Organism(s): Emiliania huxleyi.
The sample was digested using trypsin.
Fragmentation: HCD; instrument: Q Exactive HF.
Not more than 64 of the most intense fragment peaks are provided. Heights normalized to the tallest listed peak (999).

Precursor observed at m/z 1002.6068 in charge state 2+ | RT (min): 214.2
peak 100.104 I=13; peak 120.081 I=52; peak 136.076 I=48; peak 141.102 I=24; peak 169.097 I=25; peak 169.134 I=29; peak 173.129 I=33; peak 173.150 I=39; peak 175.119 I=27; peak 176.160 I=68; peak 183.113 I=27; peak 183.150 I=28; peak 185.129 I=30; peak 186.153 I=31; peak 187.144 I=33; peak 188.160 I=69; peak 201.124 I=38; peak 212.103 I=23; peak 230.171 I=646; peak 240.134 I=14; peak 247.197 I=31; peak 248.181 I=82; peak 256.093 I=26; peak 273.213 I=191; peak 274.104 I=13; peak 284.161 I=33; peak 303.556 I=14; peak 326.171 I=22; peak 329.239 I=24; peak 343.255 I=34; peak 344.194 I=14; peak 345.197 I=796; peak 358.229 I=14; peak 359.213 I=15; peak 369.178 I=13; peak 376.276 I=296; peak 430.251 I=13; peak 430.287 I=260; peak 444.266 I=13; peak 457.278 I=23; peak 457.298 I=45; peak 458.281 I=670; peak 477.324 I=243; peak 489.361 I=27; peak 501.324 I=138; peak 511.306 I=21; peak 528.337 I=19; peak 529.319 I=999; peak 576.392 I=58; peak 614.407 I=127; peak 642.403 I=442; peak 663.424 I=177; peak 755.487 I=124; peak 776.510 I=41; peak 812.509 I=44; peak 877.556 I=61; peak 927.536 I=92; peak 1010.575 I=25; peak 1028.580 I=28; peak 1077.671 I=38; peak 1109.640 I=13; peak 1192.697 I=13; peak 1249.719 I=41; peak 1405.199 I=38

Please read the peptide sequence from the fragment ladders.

Precursor m/z 1002.6068 at 2+ works out to 2003.199 Da neutral mass.

y series | from C-terminus | start H2O + H+ (19.018):
y1 376.276: +357.258 = K(+229.16)
y2 477.324: +101.048 = T
y3 576.392: +99.068 = V
y4 663.424: +87.032 = S
y5 776.510: +113.086 = L/I
y6 877.556: +101.046 = T
y8 1077.671: +200.115 = maybe L/I + S, or T + V; order not shown
y9 1192.697: +115.026 = D
y10 1249.719: +57.022 = G
Remainder from the last y ion to MH+: 754.49 = a stretch that the mass alone does not identify

b ladder, starting at 1.007 for a proton, read from the N-terminus:
b1 345.197: +344.190 = D with the terminal +229.16
b2 458.281: +113.084 = L/I
b3 529.319: +71.038 = A
b4 642.403: +113.084 = L/I
b5 755.487: +113.084 = L/I
b6 812.509: +57.022 = G
b7 927.536: +115.027 = D
b8 1028.580: +101.044 = T

Across the two ladders, b 1028.580 to the complement of y 877.556: 99.08 = V

Peptide: [TMT6plex]-DLAILGDTVTISVTK[TMT6plex] | calculated mass: 2003.192 Da. The ladders do not distinguish L from I.

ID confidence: almost certain
Annotated peaks: 173.129: int TV-CO; 183.113: int TV-H2O; 185.129: int LA; 201.124: int TV; 230.171: intact tag; 256.093: int GDT-H2O; 274.104: int GDT; 345.197: b_1; 376.276: y_1; 430.287: a_2; 458.281: b_2; 477.324: y_2; 501.324: a_3; 511.306: b_3-H2O; 529.319: b_3; 576.392: y_3; 614.407: a_4; 642.403: b_4; 663.424: y_4; 755.487: b_5; 776.510: y_5; 812.509: b_6; 877.556: y_6; 927.536: b_7; 1010.575: b_8-H2O; 1028.580: b_8; 1077.671: y_8; 1109.640: b_9-H2O; 1192.697: y_9; 1249.719: y_10